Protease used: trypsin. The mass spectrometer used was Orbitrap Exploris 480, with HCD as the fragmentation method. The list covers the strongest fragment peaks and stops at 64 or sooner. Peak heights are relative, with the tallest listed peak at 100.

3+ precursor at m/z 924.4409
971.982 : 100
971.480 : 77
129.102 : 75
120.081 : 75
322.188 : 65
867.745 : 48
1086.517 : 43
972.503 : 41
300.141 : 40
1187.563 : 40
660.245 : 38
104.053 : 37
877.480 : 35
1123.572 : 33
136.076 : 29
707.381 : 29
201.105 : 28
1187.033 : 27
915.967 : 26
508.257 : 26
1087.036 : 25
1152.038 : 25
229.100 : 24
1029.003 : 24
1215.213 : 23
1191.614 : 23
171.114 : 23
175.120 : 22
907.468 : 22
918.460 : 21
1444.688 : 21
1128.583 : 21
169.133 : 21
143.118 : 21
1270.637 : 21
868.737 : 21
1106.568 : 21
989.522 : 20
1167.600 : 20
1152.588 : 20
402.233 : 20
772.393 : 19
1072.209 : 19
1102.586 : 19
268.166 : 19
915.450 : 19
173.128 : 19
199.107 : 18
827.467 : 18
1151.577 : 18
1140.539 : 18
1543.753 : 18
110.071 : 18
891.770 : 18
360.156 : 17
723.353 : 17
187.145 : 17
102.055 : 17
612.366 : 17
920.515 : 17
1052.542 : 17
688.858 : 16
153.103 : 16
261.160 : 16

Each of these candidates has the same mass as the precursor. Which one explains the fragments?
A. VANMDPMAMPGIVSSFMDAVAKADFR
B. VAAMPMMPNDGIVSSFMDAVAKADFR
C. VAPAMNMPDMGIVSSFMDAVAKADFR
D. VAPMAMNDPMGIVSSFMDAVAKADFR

D, namely VAPMAMNDPMGIVSSFMDAVAKADFR.

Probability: 99%
Ions assigned: 175.120: y_1 +R, 322.188: y_2 +F, 508.257: y_4 +AD, 707.381: y_6 +AK, 877.480: y_8 +AV, 1123.572: y_10 +MD, 1270.637: y_11 +F, 1444.688: y_13 +SS, 1543.753: y_14 +V, 772.393: y_14++, 971.480: y_18++, 1029.003: y_19++ +D, 1187.033: y_22++ +AMN, 867.745: y_24+++ +PM, 171.114: b_2 +VA, 268.166: b_3 +P, 153.103: b_2-H2O, 143.118: a_2, 300.141: internal APM, 660.245: internal PMAMND, 104.053: M immonium, 120.081: F immonium, 971.982: y_18++ iso1